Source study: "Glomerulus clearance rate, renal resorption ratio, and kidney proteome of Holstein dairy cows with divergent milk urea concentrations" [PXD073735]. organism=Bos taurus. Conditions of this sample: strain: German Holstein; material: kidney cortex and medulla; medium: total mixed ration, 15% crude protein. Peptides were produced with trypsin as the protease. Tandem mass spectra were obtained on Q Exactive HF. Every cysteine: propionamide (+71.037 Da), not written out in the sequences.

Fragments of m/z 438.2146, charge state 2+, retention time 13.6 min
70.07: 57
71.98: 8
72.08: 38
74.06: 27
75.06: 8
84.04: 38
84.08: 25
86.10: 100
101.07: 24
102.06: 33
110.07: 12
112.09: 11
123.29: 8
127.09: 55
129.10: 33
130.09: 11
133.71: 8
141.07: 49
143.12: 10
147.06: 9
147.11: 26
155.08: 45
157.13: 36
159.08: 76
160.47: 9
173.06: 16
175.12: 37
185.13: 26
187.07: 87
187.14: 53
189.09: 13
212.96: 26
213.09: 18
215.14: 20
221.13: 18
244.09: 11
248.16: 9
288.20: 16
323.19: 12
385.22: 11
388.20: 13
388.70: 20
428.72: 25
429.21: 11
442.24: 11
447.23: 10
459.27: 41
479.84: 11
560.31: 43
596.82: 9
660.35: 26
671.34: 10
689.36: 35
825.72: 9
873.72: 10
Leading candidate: GEETGNIR (prob. 0.98)
PTMs: none
Calculated mass: 874.4145 Da
Intensity explained: 41%
Source protein: Phosphatidylinositol 3,4,5-trisphosphate 5-phosphatase 2 (INPPL1, E1BBJ7)
Protein positions: 866-873
Protein's organism: Bos taurus
Measured neutral mass: 874.415 Da
Order not fixed by the main ion series: G1-E2, G5-N6
Interpreted peaks:
74.06,imm. T
84.04,imm. E-H2O
86.10,imm. L/I
102.06,imm. E
112.09,imm. R-NH3
159.08,a2+
175.12,y1+
187.07,b2+
288.20,y2+
385.22,y3-NH3+
442.24,y4-NH3+
459.27,y4+
560.31,y5+
671.34,y6-H2O+
689.36,y6+